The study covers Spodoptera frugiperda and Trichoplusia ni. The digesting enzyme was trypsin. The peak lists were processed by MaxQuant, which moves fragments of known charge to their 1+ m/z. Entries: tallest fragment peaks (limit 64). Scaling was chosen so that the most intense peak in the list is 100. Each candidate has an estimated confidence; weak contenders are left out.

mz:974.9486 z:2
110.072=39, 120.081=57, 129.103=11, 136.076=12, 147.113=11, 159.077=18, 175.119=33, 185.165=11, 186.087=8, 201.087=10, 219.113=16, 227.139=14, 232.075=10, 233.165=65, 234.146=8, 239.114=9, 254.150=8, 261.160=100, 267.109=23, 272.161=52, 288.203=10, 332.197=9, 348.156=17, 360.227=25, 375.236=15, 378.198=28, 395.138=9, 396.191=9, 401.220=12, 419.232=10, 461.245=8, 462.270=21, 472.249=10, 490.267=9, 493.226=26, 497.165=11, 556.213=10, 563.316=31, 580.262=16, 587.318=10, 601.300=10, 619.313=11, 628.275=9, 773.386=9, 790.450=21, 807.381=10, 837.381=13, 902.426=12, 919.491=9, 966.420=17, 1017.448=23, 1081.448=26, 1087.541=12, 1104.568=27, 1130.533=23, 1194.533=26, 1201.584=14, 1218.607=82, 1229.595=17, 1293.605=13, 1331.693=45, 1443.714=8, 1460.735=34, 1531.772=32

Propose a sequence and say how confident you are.
#1 HEDDFNSLLANLSN[Deamidated]GSSK | confident, 99%

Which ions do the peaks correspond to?
imm(H): 110.072
imm(F): 120.081
y1-H2O: 129.103
y1: 147.113
y2: 234.146
a2: 239.114
b2: 267.109
y4: 378.198
y5: 493.226
b4: 497.165
y6: 580.262
y12-H2O++: 587.318
y8: 807.381
precursor-NH3++: 966.420
y11-NH3: 1087.541
y11: 1104.568

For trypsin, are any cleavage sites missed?
The peptide contains none.

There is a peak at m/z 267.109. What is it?
Identity of m/z 267.109: b2 - the first 2 residues (HE), charge 1+.

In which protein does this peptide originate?
SFRICE_003571 (SFRICE_003571, A0A2H1WMI1, Spodoptera frugiperda), residues 80 to 97 (shared; other genes: 1).